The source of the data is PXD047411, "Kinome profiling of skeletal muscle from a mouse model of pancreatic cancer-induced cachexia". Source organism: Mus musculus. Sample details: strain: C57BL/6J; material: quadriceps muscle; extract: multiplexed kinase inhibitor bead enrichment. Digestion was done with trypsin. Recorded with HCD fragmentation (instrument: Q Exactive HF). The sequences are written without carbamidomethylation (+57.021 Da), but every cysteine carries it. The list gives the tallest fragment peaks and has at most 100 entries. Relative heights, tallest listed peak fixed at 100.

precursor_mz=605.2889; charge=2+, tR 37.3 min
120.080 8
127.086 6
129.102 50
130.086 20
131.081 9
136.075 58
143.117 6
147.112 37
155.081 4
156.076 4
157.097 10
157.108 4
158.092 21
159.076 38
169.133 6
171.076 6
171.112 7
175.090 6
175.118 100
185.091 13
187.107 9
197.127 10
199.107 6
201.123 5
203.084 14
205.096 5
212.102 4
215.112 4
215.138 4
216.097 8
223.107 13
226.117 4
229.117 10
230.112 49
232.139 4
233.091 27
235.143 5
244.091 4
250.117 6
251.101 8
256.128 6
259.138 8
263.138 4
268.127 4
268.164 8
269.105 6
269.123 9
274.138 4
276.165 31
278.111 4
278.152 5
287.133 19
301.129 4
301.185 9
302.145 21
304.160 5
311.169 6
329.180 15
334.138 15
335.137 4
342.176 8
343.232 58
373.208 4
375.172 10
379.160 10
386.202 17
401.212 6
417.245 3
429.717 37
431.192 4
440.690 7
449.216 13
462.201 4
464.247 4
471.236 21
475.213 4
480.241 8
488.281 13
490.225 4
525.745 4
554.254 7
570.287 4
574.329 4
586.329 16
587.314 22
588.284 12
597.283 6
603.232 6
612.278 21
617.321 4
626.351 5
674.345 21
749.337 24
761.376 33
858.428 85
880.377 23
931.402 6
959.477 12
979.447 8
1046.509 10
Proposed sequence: YSTPSGEALER (confidence 99%)
Error: -3.4 ppm; Share of listed intensity explained: 38%; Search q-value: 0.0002; Source protein: Isoform 3 of Titin (Ttn, A2ASS6-3); Position in protein: 4933-4943; Precursor neutral mass: 1208.563 Da
Peak assignments:
- y1, 175.118
- y2, 304.160
- y3, 417.245
- y4, 488.281
- y5, 617.321
- y6, 674.345
- y7, 761.376
- y8, 858.428
- y8^2, 429.717
- y9, 959.477
- y9^2, 480.241
- y10, 1046.509
- b2, 251.101
- y1-H2O, 157.108
- y1-NH3, 158.092
- y2-NH3, 287.133
- y9-H2O^2, 471.236
- b2-H2O, 233.091
- b3-H2O, 334.138
- b4-H2O, 431.192
- a2, 223.107
- immonium Y, 136.075